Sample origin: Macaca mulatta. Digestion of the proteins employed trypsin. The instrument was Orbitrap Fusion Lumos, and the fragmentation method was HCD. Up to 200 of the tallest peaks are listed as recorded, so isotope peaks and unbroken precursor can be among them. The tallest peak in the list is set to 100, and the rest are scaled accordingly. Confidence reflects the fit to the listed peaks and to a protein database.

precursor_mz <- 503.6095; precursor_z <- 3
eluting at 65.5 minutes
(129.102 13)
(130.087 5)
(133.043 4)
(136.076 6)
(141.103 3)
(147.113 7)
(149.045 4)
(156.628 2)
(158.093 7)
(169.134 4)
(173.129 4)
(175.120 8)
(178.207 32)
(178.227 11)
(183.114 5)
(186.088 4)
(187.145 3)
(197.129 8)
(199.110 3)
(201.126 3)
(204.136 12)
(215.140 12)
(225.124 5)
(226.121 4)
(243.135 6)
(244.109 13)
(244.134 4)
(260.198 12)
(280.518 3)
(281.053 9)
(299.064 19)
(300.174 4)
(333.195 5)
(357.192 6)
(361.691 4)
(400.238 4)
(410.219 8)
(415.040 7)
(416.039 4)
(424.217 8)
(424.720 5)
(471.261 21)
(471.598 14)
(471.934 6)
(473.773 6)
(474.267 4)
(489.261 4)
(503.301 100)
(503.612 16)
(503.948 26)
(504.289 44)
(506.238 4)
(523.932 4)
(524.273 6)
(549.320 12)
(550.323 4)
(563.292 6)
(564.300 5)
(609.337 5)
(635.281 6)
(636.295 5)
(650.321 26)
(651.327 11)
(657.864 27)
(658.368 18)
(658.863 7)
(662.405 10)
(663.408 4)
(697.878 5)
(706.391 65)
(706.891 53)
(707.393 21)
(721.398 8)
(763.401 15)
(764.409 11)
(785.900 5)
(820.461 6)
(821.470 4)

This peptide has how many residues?
12 residues.

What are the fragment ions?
{"175.120": "y1", "549.320": "y4", "662.405": "y5", "400.238": "y6 2+", "473.773": "y7 2+", "609.337": "y9 2+", "657.864": "y10 2+", "706.391": "y11 2+", "471.261": "y11 3+", "563.292": "b5", "424.217": "b7 2+", "158.093": "y1-NH3", "697.878": "y11-NH3 2+", "503.612": "precursor 3+", "424.720": "b7 2+ isotope", "471.598": "y11 3+ isotope", "471.934": "y11 3+ 2nd isotope", "503.948": "precursor 3+ isotope", "550.323": "y4 isotope", "658.368": "y10 2+ isotope", "663.408": "y5 isotope", "706.891": "y11 2+ isotope", "707.393": "y11 2+ 2nd isotope"}

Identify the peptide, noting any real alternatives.
PPPRDFHINLFR
Assignment confidence: 0.99